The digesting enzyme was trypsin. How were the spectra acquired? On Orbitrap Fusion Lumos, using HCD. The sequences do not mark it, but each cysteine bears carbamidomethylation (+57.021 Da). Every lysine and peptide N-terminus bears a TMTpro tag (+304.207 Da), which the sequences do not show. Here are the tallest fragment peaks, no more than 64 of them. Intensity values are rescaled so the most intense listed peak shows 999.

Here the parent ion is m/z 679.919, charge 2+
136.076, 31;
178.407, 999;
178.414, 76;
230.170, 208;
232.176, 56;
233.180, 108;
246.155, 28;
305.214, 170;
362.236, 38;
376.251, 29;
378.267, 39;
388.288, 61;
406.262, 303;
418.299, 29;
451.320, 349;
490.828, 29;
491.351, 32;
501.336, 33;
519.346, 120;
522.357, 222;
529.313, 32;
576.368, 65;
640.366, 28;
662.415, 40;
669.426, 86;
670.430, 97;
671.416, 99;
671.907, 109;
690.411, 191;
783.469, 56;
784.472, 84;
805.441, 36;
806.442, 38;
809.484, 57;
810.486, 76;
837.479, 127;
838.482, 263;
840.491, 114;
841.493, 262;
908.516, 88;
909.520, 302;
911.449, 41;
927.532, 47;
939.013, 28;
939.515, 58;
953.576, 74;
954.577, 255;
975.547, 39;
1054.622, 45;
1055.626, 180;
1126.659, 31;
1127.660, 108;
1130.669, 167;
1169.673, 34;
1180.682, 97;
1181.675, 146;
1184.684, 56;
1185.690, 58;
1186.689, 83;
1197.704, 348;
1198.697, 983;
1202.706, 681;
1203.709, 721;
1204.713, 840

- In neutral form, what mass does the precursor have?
  In daltons, 1357.823, from (m/z − 1.00728) × 2.

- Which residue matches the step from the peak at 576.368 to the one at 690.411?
  Observed 114.043, residue mass 114.043, matched to asparagine (N).

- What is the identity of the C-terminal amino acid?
  Lysine [K].

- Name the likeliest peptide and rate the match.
  TLGNFAK
Posterior probability: 99%

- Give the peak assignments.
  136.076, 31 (unknown);
178.407, 999 (unknown);
178.414, 76 (unknown);
230.170, 208 (unknown);
232.176, 56 (unknown);
233.180, 108 (unknown);
246.155, 28 (unknown);
305.214, 170 (intact tag);
362.236, 38 (unknown);
376.251, 29 (unknown);
378.267, 39 (a1);
388.288, 61 (unknown);
406.262, 303 (b1);
418.299, 29 (unknown);
451.320, 349 (y1);
490.828, 29 (unknown);
491.351, 32 (a2);
501.336, 33 (b2-H2O);
519.346, 120 (b2);
522.357, 222 (y2);
529.313, 32 (unknown);
576.368, 65 (b3);
640.366, 28 (unknown);
662.415, 40 (a4);
669.426, 86 (y3);
670.430, 97 (unknown);
671.416, 99 (unknown);
671.907, 109 (unknown);
690.411, 191 (b4);
783.469, 56 (y4);
784.472, 84 (unknown);
805.441, 36 (unknown);
806.442, 38 (unknown);
809.484, 57 (a5);
810.486, 76 (unknown);
837.479, 127 (b5);
838.482, 263 (unknown);
840.491, 114 (y5);
841.493, 262 (unknown);
908.516, 88 (b6);
909.520, 302 (unknown);
911.449, 41 (unknown);
927.532, 47 (unknown);
939.013, 28 (unknown);
939.515, 58 (unknown);
953.576, 74 (y6);
954.577, 255 (unknown);
975.547, 39 (unknown);
1054.622, 45 (unknown);
1055.626, 180 (unknown);
1126.659, 31 (unknown);
1127.660, 108 (unknown);
1130.669, 167 (unknown);
1169.673, 34 (unknown);
1180.682, 97 (unknown);
1181.675, 146 (unknown);
1184.684, 56 (unknown);
1185.690, 58 (unknown);
1186.689, 83 (unknown);
1197.704, 348 (unknown);
1198.697, 983 (unknown);
1202.706, 681 (unknown);
1203.709, 721 (unknown);
1204.713, 840 (unknown)

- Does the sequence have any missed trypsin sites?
  None were missed.

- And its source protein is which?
  Small ribosomal subunit protein uS5 (RPS2, P15880), residues 232 to 238.

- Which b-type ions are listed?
  b1, b2, b3, b4, b5 and b6.